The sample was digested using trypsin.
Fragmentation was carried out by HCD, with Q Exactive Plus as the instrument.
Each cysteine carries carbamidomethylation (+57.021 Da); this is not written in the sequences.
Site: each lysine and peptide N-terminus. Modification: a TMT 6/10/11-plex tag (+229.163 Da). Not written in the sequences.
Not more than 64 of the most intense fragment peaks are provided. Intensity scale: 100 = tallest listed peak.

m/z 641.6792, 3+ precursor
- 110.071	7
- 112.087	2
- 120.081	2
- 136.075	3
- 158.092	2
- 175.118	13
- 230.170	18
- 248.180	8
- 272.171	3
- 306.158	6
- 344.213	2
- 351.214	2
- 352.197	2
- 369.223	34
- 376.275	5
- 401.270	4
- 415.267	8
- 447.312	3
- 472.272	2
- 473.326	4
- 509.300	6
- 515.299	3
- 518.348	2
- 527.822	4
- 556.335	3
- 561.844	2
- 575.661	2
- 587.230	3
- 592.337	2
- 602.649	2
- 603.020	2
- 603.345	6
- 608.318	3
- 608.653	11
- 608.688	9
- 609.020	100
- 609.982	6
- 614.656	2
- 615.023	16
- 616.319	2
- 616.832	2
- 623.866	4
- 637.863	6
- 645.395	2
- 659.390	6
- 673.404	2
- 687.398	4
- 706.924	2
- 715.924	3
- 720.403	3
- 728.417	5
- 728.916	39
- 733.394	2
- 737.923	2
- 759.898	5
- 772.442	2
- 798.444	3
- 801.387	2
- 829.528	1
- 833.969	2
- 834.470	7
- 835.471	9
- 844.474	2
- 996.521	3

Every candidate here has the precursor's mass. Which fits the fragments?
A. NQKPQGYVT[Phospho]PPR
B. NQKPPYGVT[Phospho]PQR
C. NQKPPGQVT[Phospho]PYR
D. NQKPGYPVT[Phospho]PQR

Candidate A, NQKPQGYVT[Phospho]PPR.

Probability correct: 99%
Peak assignments: prec-98^3+ = 609.020, b9-98^2+ = 728.916, y3 = 369.223, tag ion = 230.170, y1 = 175.118, b3^2+ = 415.267, b7^2+ = 637.863, b8^2+ = 687.398, b5^2+ = 527.822, y9-98 = 996.521, imm Y = 136.075, b6^2+ = 556.335, y2 = 272.171, imm R-17 = 112.087, b2 = 472.272, b1 = 344.213, y3-18 = 351.214, y3-17 = 352.197, y1-17 = 158.092, b3 = 829.528